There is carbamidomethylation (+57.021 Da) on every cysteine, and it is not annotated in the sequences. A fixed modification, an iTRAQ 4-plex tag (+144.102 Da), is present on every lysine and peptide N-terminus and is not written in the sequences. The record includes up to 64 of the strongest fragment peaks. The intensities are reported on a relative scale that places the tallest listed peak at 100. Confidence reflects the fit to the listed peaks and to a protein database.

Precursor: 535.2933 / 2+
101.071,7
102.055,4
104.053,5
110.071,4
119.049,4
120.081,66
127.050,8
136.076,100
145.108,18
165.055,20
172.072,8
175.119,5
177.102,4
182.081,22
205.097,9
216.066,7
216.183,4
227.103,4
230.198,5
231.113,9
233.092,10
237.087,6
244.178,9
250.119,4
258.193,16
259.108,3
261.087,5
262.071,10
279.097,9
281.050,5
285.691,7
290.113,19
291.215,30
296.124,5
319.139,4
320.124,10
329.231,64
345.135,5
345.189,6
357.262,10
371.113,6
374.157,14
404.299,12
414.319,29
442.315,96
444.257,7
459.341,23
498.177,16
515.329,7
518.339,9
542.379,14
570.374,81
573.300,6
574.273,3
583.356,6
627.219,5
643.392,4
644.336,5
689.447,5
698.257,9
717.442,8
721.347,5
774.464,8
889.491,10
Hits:
1. LAIQFGNY 0.99
Elemental formula: C48[13C]3H76N11[15N]O13
Error: -0.5 ppm
Intensity explained: 62%
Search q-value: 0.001
Order taken from the database: none
Fragment assignments: 182.081 y1 +Y, 296.124 y2 +N, 258.193 b1 +L, 329.231 b2 +A, 442.315 b3 +I, 570.374 b4 +Q, 717.442 b5 +F, 774.464 b6 +G, 279.097 y2-NH3, 230.198 a1, 414.319 a3, 542.379 a4, 689.447 a5, 172.072 internal GN, 177.102 internal FG-CO, 205.097 internal FG, 319.139 internal FGN, 101.071 Q immonium, 120.081 F immonium, 136.076 Y immonium, 145.108 whole tag

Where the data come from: In terms of species, the sample is from Mus musculus. Sample details: material: sperm; itraq mix: Cmtm4 knockout and wild type. Digestion was done with trypsin. Data were collected on Q Exactive.